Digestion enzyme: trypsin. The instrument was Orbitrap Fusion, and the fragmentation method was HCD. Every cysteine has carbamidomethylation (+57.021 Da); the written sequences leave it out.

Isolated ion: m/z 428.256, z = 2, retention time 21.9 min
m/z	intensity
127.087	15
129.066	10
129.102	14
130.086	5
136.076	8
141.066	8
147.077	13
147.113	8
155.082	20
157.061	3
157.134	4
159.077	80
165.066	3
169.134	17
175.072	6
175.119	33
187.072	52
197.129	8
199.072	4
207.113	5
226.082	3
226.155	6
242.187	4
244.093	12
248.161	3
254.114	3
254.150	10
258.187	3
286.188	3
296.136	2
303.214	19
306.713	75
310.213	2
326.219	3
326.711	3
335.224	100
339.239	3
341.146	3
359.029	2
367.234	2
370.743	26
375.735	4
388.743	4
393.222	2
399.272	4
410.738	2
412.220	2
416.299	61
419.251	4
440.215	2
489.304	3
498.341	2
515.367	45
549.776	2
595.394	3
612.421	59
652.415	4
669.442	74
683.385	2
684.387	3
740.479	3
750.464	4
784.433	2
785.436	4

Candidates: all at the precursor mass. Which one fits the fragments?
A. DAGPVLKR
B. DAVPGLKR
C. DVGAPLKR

Answer: A
The b and y ion matches total 15 for A, 9 for B and 6 for C.

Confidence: 99%
Peak assignments:
| m/z | ion |
|---|---|
| 175.119 | y1 |
| 303.214 | y2 |
| 416.299 | y3 |
| 515.367 | y4 |
| 258.187 | y4^2 |
| 612.421 | y5 |
| 306.713 | y5^2 |
| 669.442 | y6 |
| 335.224 | y6^2 |
| 740.479 | y7 |
| 370.743 | y7^2 |
| 187.072 | b2 |
| 244.093 | b3 |
| 341.146 | b4 |
| 440.215 | b5 |
| 286.188 | y2-NH3 |
| 399.272 | y3-NH3 |
| 498.341 | y4-NH3 |
| 595.394 | y5-NH3 |
| 652.415 | y6-NH3 |
| 326.711 | y6-NH3^2 |
| 226.082 | b3-H2O |
| 159.077 | a2 |
| 412.220 | a5 |
| 419.251 | precursor-H2O^2 |
| 127.087 | internal GP-CO |
| 129.066 | internal AG |
| 155.082 | internal GP |
| 169.134 | internal PV-CO |
| 197.129 | internal PV |
| 242.187 | internal LK |
| 254.150 | internal GPV |
| 310.213 | internal PVL |
| 367.234 | internal GPVL |